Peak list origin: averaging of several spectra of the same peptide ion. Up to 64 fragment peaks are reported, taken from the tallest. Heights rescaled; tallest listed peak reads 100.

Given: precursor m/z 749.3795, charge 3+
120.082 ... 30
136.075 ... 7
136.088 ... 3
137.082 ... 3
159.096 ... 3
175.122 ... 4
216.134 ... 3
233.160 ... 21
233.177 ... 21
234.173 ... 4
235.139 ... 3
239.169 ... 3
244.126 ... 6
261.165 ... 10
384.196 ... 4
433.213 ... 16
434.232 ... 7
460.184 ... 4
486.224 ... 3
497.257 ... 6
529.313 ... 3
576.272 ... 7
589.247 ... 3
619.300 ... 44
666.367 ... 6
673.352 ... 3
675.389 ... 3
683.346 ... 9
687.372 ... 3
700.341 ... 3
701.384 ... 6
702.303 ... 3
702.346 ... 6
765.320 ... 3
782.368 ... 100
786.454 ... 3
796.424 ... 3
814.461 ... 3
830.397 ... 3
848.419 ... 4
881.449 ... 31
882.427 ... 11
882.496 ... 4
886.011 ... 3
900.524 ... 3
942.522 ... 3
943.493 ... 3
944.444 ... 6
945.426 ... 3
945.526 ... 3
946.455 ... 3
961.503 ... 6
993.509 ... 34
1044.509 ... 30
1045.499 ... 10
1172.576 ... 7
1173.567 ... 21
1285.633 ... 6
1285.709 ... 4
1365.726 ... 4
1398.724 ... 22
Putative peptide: FLGEEGSKLLQYVYWSNGR
How sure: 99%
Alternatives: nothing close
Molecular formula: C104H152N26O30
Theoretical neutral mass: 2245.1168 Da
Share of listed intensity explained: 72%
Cleavages seen: 11 of 18
Stretches of unproven order: F1-L2, G3-E5, G6-K8, S16-G18
Ion assignments: 120.08 [F immonium], 136.08 [Y immonium], 159.10 [W immonium], 175.12 [y1], 216.13 [internal SK], 233.16 [a2], 261.17 [b2], 433.21 [y4], 576.27 [b5], 619.30 [y5], 683.35 [b12++], 702.30 [b7-H2O], 765.32 [y6-NH3], 782.37 [y6], 814.46 [b14++], 830.40 [b8-H2O], 848.42 [b8], 881.45 [y7], 943.49 [b9-H2O], 944.44 [b9-NH3], 961.50 [b9], 993.51 [y17++], 1044.51 [y8], 1045.50 [y8 iso1], 1172.58 [y9], 1285.63 [y10], 1365.73 [b12], 1398.72 [y11]

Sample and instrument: The sample under study is from Zea mays. Which fragmentation method? CID.